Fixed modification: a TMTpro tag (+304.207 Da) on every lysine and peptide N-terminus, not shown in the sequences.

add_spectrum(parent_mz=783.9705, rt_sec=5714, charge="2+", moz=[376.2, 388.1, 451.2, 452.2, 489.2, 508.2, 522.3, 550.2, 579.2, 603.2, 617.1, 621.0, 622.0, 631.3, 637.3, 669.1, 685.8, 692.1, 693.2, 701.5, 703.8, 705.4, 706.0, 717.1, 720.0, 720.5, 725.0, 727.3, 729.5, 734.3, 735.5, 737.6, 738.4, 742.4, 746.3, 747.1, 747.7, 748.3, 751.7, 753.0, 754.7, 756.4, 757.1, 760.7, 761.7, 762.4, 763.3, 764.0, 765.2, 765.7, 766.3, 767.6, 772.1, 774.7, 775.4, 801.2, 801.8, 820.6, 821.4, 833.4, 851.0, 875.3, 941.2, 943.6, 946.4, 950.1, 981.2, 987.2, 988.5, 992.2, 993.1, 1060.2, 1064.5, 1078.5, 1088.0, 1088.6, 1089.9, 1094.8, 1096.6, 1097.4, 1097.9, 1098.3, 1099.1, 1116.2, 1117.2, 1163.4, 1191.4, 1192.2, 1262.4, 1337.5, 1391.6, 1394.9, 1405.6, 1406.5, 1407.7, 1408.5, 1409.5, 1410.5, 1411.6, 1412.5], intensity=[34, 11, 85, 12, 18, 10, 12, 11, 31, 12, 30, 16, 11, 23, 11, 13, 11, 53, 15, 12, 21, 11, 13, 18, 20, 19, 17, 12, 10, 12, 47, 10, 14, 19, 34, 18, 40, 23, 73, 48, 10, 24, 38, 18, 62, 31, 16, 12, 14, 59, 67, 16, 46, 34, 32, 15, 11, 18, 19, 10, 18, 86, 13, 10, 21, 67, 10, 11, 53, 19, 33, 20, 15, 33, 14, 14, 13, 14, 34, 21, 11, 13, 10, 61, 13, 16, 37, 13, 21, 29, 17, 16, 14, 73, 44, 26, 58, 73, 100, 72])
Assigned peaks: 875.3 is b5, 451.2 is y1, 950.1 is y5, 988.5 is b6, 692.1 is y3, 1191.4 is y7, 774.7 is parent-H2O²⁺, 746.3 is b4, 376.2 is b1, 1078.5 is y6, 579.2 is y2, 617.1 is b3, 821.4 is y4, 489.2 is b2, 693.2 is y3 M+1, 1192.2 is y7 M+1, 452.2 is y1 M+1
First choice: ALQEELQK
Est. probability: 99%
Molecular formula: C57[13C]14H121N13[15N]4O21
Intensity explained: 24%
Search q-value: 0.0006
Precursor neutral mass: 1565.926 Da
Stretches of unproven order: none

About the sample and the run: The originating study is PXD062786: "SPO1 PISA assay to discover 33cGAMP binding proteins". The biological material was derived from Bacillus phage SPO1. Experimental condition: material: phage-infected cell lysate; extract: soluble protein after heat treatment (PISA); multiplexed conditions: buffer control, 3′3′-cGAMP 200 µM, 3′3′-cGG 200 µM; heat gradient 48–58 °C. Digest: trypsin. Recorded with CID fragmentation (instrument: Orbitrap Eclipse). Expect fragment mass errors of up to 0.5 m/z.